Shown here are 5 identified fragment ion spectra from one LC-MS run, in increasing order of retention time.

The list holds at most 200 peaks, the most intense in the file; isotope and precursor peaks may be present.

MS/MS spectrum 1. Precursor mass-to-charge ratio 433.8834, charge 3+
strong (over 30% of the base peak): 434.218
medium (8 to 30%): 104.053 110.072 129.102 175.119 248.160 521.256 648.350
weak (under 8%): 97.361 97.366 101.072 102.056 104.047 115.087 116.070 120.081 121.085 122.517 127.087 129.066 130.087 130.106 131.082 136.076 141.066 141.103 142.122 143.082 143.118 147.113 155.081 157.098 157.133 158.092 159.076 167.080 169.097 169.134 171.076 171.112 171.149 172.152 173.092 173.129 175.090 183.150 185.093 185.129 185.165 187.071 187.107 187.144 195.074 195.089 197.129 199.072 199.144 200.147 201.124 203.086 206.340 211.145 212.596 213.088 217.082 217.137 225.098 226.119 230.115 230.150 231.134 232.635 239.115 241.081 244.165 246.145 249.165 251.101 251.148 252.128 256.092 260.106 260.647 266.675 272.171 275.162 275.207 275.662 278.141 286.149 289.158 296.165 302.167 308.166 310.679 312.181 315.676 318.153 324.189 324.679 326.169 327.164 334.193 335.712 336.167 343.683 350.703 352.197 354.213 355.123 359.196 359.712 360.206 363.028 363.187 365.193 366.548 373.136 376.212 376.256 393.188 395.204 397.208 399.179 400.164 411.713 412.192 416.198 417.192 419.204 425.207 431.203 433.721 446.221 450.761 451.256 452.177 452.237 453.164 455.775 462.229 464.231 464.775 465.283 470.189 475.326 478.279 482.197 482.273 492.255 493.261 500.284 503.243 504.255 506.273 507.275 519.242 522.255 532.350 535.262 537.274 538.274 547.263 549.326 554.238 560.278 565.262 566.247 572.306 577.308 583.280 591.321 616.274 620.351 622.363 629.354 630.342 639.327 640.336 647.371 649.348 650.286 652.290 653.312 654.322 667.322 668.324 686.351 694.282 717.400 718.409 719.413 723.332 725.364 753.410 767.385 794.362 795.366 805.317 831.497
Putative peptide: GPTHIAAMGTDTK (99%)
Mods: none | Elemental formula: C54H90N16O19S | Mass error: -0.4 ppm | Organism: Paracoccus denitrificans | Order not shown by the fragments: G1-P2, T3-H4
What each peak is: 104.05 imm(M) | 521.26 y5 | 129.10 y1-H2O | 248.16 y2 | 648.35 b7 | 110.07 imm(H) | 147.11 y1 | 127.09 a2 | 230.15 y2-H2O | 652.29 y6 | 352.20 THI internal | 577.31 b6 | 620.35 a7 | 130.09 y1-NH3 | 464.23 y4 | 723.33 y7 | 155.08 b2 | 503.24 y5-H2O | 522.26 y5+i | 649.35 b7+i | 363.19 y3 | 260.11 AMG internal | 393.19 b4 | 506.27 b5 | 336.17 PTH internal | 249.17 y2+i | 507.28 b5+i | 446.22 y4-H2O | 324.68 b7²⁺ | 365.19 a4 | 289.16 b6²⁺ | 478.28 a5 | 173.09 y3-H2O²⁺ | 252.13 y5-H2O²⁺ | 116.07 y2-NH3²⁺ | 591.32 PTHIAA internal | 231.13 y2-NH3 | 130.11 y1-H2O+i

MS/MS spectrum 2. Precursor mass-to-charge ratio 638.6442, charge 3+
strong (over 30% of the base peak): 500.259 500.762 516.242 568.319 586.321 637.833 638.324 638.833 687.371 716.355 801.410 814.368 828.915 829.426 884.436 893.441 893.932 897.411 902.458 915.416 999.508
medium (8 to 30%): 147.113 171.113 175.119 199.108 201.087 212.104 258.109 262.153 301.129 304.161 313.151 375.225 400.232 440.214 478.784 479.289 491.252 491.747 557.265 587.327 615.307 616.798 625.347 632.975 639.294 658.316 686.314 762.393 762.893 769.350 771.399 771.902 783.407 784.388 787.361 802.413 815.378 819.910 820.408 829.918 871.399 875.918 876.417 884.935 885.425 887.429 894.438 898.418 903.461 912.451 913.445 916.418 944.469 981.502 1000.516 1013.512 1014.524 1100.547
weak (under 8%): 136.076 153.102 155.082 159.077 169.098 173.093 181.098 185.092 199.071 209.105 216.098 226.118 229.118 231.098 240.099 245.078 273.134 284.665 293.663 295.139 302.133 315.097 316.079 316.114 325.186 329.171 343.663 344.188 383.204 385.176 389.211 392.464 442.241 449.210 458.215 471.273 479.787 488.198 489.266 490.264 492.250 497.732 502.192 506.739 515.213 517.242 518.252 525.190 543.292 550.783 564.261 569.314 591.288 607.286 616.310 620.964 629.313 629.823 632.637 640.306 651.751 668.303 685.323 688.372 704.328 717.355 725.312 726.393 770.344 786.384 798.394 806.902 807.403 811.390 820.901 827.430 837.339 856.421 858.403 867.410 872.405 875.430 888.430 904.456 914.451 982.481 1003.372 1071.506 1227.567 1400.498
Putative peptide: GAEDGRVETPTNTPNLDK (99%)
Mods: none | Elemental formula: C78H128N24O32 | Mass error: -1.0 ppm | Organism: Paracoccus denitrificans | Order not shown by the fragments: G1-A2, G5-V7, L16-D17
What each peak is: 586.32 y5 | 915.42 b9 | 500.26 y9²⁺ | 801.41 y7 | 828.92 y15²⁺ | 814.37 b8 | 999.51 y9 | 893.44 y16²⁺ | 902.46 y8 | 884.44 y8-H2O | 500.76 y9²⁺+i | 897.41 b9-H2O | 687.37 y6 | 916.42 b9+i | 1000.52 y9+i | 820.41 y15-NH3²⁺ | 783.41 y7-H2O | 147.11 y1 | 771.40 y14²⁺ | 587.33 y5+i | 771.90 y14²⁺+i | 815.38 b8+i | 885.43 y8-NH3 | 819.91 y15-H2O²⁺ | 375.23 y3 | 199.11 TP internal | 903.46 y8+i | 440.21 PNLD internal | 171.11 TP-CO internal | 802.41 y7+i | 491.75 y9-NH3²⁺ | 201.09 AE internal | 981.50 y9-H2O | 784.39 y7-NH3 | 632.98 parent-NH3³⁺ | 615.31 y11²⁺ | 898.42 b9-H2O+i | 313.15 PTN internal | 1100.55 y10 | 491.25 y9-H2O²⁺ | 762.39 y14-H2O²⁺ | 557.27 b11²⁺ | 762.89 y14-H2O²⁺+i | 212.10 PN internal | 258.11 b3 | 550.78 y10²⁺ | 982.48 y9-NH3 | 489.27 y4 | 688.37 y6+i | 668.30 b7-NH3 | 325.19 PNL internal | 295.14 PTN-H2O internal | 216.10 TN internal | 458.22 b9²⁺ | 293.66 y5²⁺ | 449.21 b9-H2O²⁺ | 231.10 ET internal | 442.24 GRVE internal | 173.09 AE-CO internal | 1227.57 b12 | 245.08 ED internal | 497.73 b10-H2O²⁺ | 685.32 b7 | 904.46 y8+2i | 492.25 y9-NH3²⁺+i | 704.33 b14-H2O²⁺ | 344.19 y6²⁺ | 181.10 TP-H2O internal | 316.11 AED internal | 632.64 parent-H2O³⁺ | 506.74 b10²⁺ | 240.10 b3-H2O | 229.12 VE internal

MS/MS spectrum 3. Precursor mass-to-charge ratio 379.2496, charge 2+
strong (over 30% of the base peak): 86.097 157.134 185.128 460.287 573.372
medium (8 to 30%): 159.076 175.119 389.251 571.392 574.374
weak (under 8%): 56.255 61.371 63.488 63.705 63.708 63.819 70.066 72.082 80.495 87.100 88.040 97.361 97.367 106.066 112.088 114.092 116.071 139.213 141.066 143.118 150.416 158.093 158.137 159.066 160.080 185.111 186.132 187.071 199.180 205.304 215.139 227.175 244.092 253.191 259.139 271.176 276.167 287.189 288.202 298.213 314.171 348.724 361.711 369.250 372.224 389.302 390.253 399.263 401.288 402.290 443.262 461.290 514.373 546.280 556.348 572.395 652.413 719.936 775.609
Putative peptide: AILAITR (99%)
Mods: none | Elemental formula: C34H64N10O9 | Mass error: -1.5 ppm | Organism: Paracoccus denitrificans | Order not shown by the fragments: A1-I2
What each peak is: 157.13 a2 | 573.37 y5 | 86.10 imm(L/I) | 185.13 b2 | 460.29 y4 | 389.25 y3 | 574.37 y5+i | 175.12 y1 | 461.29 y4+i | 259.14 y2-NH3 | 298.21 b3 | 158.14 a2+i | 276.17 y2 | 199.18 IL-CO internal | 87.10 imm(L/I)+i | 287.19 y5²⁺ | 372.22 y3-NH3 | 186.13 b2+i | 390.25 y3+i | 227.18 IL internal | 158.09 y1-NH3 | 369.25 b4 | 556.35 y5-NH3 | 443.26 y4-NH3 | 215.14 IT internal | 112.09 imm(R-NH3) | 399.26 LAIT internal

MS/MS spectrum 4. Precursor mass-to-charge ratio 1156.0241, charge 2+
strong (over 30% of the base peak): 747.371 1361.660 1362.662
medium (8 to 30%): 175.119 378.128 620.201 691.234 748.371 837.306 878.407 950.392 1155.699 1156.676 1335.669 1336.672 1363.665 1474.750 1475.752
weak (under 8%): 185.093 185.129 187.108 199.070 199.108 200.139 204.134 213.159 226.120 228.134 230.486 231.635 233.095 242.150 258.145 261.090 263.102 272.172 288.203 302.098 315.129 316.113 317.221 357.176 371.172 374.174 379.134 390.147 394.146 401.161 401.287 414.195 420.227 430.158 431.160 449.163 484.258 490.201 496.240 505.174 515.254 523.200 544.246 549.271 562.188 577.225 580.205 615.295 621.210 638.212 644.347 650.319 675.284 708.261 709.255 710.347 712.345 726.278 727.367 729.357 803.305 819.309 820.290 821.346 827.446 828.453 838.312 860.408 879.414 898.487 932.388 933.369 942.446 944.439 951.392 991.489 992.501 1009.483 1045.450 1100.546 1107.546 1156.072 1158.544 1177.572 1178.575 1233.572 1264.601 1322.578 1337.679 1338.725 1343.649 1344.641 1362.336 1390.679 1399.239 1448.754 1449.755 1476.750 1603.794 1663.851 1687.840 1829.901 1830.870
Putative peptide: EMFDDAQIPSWIMPTECIGK (90%)
Organism: Paracoccus denitrificans
What each peak is: 1361.66 y12 | 1362.66 y12+i | 747.37 y7 | 878.41 y8 | 748.37 y7+i | 1474.75 y13 | 1363.67 y12+2i | 837.31 b7 | 620.20 b5-H2O | 691.23 b6-H2O | 950.39 b8 | 1475.75 y13+i | 378.13 FDD internal | 932.39 b8-H2O | 484.26 IPSW internal | 879.41 y8+i | 615.30 PSWIM internal | 430.16 DDAQ internal | 261.09 b2 | 991.49 y9 | 1177.57 y10 | 420.23 y4 | 1264.60 y11 | 544.25 PTECI internal | 431.16 PTEC internal | 709.26 b6 | 819.31 b7-H2O | 390.15 b3-H2O | 315.13 DAQ internal | 951.39 b8+i | 1343.65 y12-H2O | 204.13 y2 | 233.10 a2 | 992.50 y9+i | 638.21 b5 | 729.36 y7-H2O | 1178.58 y10+i | 187.11 y2-NH3 | 1344.64 y12-H2O+i | 302.10 DDA internal | 860.41 y8-H2O | 263.10 FD internal | 1476.75 y13+2i | 449.16 FDDA internal | 505.17 b4-H2O | 933.37 b8-NH3 | 650.32 y6 | 838.31 b7+i | 820.29 b7-NH3 | 549.27 y5 | 394.15 MFD internal | 185.09 PS internal | 379.13 FDD internal+i | 712.35 PSWIMP internal | 371.17 PSW internal | 242.15 QI internal | 199.11 PT internal | 317.22 y3

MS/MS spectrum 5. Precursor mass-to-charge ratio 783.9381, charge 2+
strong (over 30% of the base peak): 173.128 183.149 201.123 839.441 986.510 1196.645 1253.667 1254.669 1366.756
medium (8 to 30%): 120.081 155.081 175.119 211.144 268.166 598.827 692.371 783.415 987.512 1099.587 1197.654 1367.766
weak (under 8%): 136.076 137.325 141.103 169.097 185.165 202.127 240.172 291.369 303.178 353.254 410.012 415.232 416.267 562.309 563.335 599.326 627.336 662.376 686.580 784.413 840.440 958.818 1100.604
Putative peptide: TVIGPIFFEFIQR (99%)
Mods: none | Elemental formula: C77H115N17O18 | Mass error: +0.7 ppm | Organism: Paracoccus denitrificans | Order not shown by the fragments: T1-V2, F10-I11
What each peak is: 1253.67 y10 | 173.13 a2 | 201.12 b2 | 986.51 y7 | 839.44 y6 | 1196.65 y9 | 1254.67 y10+i | 183.15 PI-CO internal | 1366.76 y11 | 987.51 y7+i | 120.08 imm(F) | 268.17 IGP internal | 1197.65 y9+i | 211.14 PI internal | 692.37 y5 | 598.83 y9²⁺ | 155.08 GP internal | 1367.77 y11+i | 175.12 y1 | 1099.59 y8 | 599.33 y9²⁺+i | 627.34 y10²⁺ | 563.34 y4 | 840.44 y6+i | 202.13 b2+i | 415.23 GPIF internal | 303.18 y2

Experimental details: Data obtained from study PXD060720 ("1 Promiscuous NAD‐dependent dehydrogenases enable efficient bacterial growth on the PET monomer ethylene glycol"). The sample under study is from Paracoccus denitrificans SD1. Sample conditions: material: cells. Peptides were generated by digestion with trypsin. These are HCD spectra acquired on Orbitrap Exploris 480.